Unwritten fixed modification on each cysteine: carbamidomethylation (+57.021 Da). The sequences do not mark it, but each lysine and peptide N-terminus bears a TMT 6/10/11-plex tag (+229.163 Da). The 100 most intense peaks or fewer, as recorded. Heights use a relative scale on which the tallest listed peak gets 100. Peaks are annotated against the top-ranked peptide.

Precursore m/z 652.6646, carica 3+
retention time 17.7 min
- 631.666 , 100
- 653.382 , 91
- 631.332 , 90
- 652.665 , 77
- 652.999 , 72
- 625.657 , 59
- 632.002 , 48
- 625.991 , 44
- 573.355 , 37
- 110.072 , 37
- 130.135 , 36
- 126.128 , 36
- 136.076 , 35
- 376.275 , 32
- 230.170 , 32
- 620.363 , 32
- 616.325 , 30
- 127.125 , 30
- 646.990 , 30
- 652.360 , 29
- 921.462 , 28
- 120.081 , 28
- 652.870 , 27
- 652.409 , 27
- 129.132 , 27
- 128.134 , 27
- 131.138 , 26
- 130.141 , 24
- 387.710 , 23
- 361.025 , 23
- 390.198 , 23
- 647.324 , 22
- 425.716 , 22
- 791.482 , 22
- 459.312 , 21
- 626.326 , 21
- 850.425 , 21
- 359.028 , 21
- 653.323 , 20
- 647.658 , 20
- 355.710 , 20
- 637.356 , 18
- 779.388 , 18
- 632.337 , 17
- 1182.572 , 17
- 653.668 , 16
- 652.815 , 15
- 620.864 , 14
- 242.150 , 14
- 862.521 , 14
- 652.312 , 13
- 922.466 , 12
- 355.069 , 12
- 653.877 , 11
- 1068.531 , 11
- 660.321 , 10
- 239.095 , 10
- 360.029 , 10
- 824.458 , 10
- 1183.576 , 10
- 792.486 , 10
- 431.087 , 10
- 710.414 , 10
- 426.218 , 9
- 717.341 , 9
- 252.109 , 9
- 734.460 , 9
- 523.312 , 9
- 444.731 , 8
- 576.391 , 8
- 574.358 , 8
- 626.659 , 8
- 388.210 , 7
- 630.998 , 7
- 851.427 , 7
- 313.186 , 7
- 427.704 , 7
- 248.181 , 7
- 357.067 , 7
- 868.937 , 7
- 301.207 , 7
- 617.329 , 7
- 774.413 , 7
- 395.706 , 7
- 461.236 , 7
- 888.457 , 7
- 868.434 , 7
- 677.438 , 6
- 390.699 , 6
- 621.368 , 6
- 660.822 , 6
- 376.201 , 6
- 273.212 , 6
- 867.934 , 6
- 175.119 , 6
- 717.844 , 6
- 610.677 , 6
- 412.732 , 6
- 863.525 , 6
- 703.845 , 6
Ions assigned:
p-CH4SO^3+ isotope: 631.666
p-CH4SO^3+: 631.332
p^3+: 652.665
p^3+ isotope: 652.999
p-CH4SO^3+ 2nd isotope: 632.002
y3-CH4SO: 573.355
imm. H: 110.072
reporter: 130.135
reporter: 126.128
imm. Y: 136.076
y1: 376.275
whole tag: 230.170
b5: 616.325
reporter: 127.125
p-NH3^3+: 646.990
b8: 921.462
imm. F: 120.081
reporter: 129.132
reporter: 128.134
reporter: 131.138
reporter: 130.141
y4^2+: 387.710
p-NH3^3+ isotope: 647.324
y2-CH4SO: 459.312
b7: 850.425
p-NH3^3+ 2nd isotope: 647.658
y4-CH4SO^2+: 355.710
y3: 637.356
b6: 779.388
p-CH4SO^3+ 3rd isotope: 632.337
b10: 1182.572
b8 isotope: 922.466
b9: 1068.531
b11^2+: 660.321
y5-CH4SO: 824.458
b10 isotope: 1183.576
y4-CH4SO: 710.414
b12^2+: 717.341
y2: 523.312
y5^2+: 444.731
y3-CH4SO isotope: 574.358
y4^2+ isotope: 388.210
b7 isotope: 851.427
b1: 301.207
b5 isotope: 617.329
y4: 774.413
y5: 888.457
b11^2+ isotope: 660.822
a1: 273.212
b12^2+ isotope: 717.844
y5-CH4SO^2+: 412.732
Suggested sequence: ASGGNYAAFNHNM(+15.99)K (near certain)
Elemental formula: C79[13C]8H132N22[15N]2O25S
Precursor error: -0.3 ppm
Bonds covered: 10 of 13
Source protein: HD family phosphohydrolase (DQK91_03820, A0A6P1ZL16)
Position in protein: 359-372

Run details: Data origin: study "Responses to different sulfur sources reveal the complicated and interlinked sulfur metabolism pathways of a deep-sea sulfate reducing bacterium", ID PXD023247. The origin of the sample is Oceanidesulfovibrio marinus. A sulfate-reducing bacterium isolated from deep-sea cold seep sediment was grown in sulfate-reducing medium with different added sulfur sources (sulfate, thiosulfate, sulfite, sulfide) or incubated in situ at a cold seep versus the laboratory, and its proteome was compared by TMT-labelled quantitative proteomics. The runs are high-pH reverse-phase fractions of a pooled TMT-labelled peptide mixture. Recorded for this sample: run type: fraction series; strain: CS1; material: cells. Digestion protease: trypsin. Spectra from Q Exactive Plus, fragmentation method HCD.